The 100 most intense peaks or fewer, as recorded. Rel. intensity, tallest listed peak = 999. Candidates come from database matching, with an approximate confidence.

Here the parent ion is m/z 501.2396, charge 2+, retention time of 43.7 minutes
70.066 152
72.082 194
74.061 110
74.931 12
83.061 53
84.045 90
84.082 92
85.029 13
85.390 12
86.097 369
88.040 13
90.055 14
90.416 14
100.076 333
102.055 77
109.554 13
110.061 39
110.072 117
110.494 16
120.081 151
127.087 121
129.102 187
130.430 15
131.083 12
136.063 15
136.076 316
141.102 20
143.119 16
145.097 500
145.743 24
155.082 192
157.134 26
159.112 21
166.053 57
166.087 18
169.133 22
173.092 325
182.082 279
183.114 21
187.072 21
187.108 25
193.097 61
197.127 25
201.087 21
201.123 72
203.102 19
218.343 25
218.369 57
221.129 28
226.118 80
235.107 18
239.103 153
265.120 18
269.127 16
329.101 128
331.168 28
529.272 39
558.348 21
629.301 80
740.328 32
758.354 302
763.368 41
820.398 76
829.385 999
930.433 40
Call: ATAERFSGY - 99%
Modified residues: none; Calculated monoisotopic mass: 1000.4614 Da; Share of listed intensity explained: 60%; Backbone bonds with an ion: 7 of 8; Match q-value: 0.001; Taxon: Homo sapiens; Precursor neutral mass: 1000.465 Da; Order not shown by the fragments: F6-S7
Fragment annotation:
182.082,y1
239.103,y2
629.301,y5
758.354,y6
829.385,y7
930.433,y8
173.092,b2
529.272,b5
763.368,b7
820.398,b8
155.082,b2-H2O
226.118,b3-H2O
145.097,a2
201.087,internal-AE
235.107,internal-FS
74.061,T immonium
84.045,E-H2O immonium
102.055,E immonium
120.081,F immonium
136.076,Y immonium

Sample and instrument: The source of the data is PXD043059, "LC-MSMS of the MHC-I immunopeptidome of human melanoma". Species of origin: Homo sapiens. Conditions of this sample: extract: MHC class I immunoprecipitated peptides. The peptides were analyzed without enzymatic digestion. Note that the instrument was orbitrap.